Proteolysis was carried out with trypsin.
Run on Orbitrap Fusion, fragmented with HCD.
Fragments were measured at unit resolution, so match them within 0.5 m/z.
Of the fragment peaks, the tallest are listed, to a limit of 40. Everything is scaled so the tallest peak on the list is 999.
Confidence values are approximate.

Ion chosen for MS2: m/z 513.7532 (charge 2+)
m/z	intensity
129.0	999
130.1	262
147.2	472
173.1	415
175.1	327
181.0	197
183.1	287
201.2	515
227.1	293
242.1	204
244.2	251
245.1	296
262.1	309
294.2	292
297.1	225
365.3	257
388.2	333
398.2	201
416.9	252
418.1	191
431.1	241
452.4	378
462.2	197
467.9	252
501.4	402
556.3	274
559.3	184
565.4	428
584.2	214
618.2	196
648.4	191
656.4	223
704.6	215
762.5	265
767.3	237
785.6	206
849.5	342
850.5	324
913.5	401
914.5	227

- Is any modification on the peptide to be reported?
  Yes, oxidation on M4 and oxidation on M8.

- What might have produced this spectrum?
  ISNM(+15.99)ISAM(+15.99)K - very high, 99%

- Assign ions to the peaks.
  [(147.2, "y1"), (173.1, "a2"), (201.2, "b2"), (294.2, "y2"), (365.3, "y3"), (452.4, "y4"), (462.2, "b4"), (565.4, "y5"), (913.5, "y8"), (914.5, "y8 isotope")]

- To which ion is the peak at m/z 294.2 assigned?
  That's y2 at m/z 294.2, in other words the last 2 residues (MK), charge 1+.

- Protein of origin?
  Beta-hexosaminidase subunit beta (HEXB, Q29548), residues 365 to 373.

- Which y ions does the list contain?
  y1, y2, y3, y4, y5 and y8.

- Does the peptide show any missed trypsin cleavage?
  None.